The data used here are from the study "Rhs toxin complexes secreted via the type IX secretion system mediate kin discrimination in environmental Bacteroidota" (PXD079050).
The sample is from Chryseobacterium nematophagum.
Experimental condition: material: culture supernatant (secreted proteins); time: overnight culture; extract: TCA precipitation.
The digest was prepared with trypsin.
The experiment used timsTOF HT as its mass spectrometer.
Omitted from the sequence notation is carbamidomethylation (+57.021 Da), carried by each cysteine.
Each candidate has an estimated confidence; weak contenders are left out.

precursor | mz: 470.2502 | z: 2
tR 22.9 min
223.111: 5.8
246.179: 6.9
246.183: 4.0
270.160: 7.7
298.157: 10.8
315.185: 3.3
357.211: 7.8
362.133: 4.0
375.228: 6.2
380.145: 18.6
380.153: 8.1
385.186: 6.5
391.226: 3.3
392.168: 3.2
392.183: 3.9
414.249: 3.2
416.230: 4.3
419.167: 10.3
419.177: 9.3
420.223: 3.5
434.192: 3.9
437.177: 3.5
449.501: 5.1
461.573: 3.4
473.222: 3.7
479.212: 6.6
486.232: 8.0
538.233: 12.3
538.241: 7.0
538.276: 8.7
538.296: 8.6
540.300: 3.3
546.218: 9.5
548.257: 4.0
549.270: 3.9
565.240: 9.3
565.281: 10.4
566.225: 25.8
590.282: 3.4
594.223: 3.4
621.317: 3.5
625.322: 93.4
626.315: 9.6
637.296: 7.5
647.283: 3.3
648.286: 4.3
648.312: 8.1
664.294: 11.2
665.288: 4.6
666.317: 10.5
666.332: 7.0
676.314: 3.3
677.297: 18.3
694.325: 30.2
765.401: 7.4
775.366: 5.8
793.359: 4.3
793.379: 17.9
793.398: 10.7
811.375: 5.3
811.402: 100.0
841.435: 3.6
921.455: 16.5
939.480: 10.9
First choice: KWSYEVK (prob. 99%)
PTMs: none
Molecular formula: C45H66N10O12
Calculated mass: 938.4862 Da
Precursor error: -0.3 ppm
Backbone bonds with an ion: 6 of 6
Taxon: Chryseobacterium nematophagum
Observed mass: 938.486 Da
Annotated peaks: y2 (246.183); b2-NH3 (298.157); b2 (315.185); y3-H2O (357.211); y3 (375.228); internal SYE (380.145); b3-NH3 (385.186); internal YEV (392.183); y4 (538.296); b4-NH3 (548.257); b4 (565.281); internal WSYE (566.225); y5 (625.322); a5 (666.332); b5-H2O (676.314); b5-NH3 (677.297); b5 (694.325); a6 (765.401); b6 (793.398); y6 (811.402)